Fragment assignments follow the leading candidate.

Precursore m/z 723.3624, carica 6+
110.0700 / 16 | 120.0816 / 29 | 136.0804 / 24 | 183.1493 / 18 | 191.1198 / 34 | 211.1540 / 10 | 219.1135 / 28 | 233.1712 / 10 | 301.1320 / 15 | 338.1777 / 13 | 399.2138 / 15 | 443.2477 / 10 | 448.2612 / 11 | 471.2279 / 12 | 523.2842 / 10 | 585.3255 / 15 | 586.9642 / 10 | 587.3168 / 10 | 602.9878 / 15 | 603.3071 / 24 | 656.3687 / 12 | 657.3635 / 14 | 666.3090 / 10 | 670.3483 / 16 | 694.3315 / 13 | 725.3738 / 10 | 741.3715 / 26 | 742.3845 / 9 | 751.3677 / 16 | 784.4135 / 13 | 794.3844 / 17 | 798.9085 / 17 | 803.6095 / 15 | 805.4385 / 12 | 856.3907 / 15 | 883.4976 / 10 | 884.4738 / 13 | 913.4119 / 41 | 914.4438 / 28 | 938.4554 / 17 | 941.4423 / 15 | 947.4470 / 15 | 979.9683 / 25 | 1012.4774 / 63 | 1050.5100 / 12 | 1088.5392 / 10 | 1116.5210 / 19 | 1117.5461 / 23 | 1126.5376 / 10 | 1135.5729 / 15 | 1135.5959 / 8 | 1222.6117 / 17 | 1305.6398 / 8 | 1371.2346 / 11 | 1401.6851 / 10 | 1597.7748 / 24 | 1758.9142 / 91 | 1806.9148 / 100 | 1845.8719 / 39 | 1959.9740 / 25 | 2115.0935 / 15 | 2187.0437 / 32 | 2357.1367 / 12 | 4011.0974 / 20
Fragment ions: 110.0700: imm(H) | 120.0816: imm(F) | 136.0804: imm(Y) | 191.1198: a2 | 219.1135: b2 | 448.2612: y4 | 585.3255: y5 | 602.9878: y16³⁺ | 656.3687: y6 | 725.3738: y13²⁺ | 798.9085: y14²⁺ | 883.4976: y8 | 938.4554: b10-H2O | 979.9683: y18-H2O²⁺ | 1117.5461: y10-H2O | 1135.5729: y10 | 1401.6851: b14-NH3 | 1806.9148: y16 | 1845.8719: y34-H2O²⁺ | 1959.9740: y18-NH3
Call: AFITHGGANSVYEAIYHGIPM(+15.99)IGIPLFGEQHDNIAHMVAK
Confidence: possible

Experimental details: Enzymatic digestion was performed using trypsin.